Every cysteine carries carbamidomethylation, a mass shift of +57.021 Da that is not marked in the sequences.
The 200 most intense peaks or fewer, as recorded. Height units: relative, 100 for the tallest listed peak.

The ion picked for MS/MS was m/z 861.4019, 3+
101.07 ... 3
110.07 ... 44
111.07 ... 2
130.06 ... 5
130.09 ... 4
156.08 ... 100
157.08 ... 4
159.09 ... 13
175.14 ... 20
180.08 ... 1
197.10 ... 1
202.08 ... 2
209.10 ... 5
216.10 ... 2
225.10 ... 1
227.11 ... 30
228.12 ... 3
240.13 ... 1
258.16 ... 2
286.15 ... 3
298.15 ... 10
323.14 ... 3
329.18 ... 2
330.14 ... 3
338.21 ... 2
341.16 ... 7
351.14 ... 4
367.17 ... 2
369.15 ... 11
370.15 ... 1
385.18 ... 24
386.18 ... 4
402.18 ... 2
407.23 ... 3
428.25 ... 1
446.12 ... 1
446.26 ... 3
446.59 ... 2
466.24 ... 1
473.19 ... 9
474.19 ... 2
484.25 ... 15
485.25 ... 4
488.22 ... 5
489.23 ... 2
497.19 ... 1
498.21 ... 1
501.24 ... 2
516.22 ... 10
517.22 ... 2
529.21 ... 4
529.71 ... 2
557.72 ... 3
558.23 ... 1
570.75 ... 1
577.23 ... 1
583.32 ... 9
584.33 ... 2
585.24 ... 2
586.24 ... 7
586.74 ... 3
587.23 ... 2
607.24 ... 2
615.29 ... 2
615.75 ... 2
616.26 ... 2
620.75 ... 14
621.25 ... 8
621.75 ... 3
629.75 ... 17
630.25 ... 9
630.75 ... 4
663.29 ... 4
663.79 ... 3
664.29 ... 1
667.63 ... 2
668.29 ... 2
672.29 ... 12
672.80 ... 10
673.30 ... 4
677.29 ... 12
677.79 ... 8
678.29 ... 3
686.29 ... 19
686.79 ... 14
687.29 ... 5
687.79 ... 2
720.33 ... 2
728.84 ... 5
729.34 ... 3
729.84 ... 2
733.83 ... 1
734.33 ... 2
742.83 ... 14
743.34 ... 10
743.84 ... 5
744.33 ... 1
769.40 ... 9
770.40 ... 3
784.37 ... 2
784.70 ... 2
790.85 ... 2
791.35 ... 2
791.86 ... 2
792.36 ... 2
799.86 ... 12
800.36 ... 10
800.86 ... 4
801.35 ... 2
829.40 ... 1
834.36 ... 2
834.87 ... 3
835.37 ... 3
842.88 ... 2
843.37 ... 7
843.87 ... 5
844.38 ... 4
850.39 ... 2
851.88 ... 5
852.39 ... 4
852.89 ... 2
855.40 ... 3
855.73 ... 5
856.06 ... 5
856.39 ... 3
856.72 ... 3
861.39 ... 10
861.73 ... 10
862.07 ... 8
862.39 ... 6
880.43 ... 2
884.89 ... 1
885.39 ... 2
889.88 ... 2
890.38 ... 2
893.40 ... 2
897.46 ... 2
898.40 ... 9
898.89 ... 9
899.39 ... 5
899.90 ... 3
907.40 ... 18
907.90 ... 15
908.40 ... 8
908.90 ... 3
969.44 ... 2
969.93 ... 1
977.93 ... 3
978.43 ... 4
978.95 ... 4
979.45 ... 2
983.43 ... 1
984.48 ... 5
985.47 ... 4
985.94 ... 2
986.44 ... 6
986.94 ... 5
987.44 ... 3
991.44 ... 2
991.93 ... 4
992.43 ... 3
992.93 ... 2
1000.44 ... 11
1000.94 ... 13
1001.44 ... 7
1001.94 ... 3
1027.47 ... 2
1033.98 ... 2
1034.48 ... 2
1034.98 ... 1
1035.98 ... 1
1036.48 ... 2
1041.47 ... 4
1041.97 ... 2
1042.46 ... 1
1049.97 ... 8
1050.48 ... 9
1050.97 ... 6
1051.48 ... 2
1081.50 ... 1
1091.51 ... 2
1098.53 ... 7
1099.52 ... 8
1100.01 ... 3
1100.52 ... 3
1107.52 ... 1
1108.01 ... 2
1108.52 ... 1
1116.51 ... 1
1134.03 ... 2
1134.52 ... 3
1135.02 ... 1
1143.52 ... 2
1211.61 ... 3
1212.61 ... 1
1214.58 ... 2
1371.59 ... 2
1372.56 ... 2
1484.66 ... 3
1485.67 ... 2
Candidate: no confident match

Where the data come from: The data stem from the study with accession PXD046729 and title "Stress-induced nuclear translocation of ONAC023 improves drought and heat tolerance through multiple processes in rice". This sample is of Oryza sativa origin. Experimental condition: strain: Zhonghua 11 (japonica); material: seedlings; extract: anti-FLAG immunoprecipitation, in-gel trypsin digest. MS/MS acquired on LTQ Orbitrap Velos. Low-resolution MS/MS; allow 0.5 m/z on fragment masses.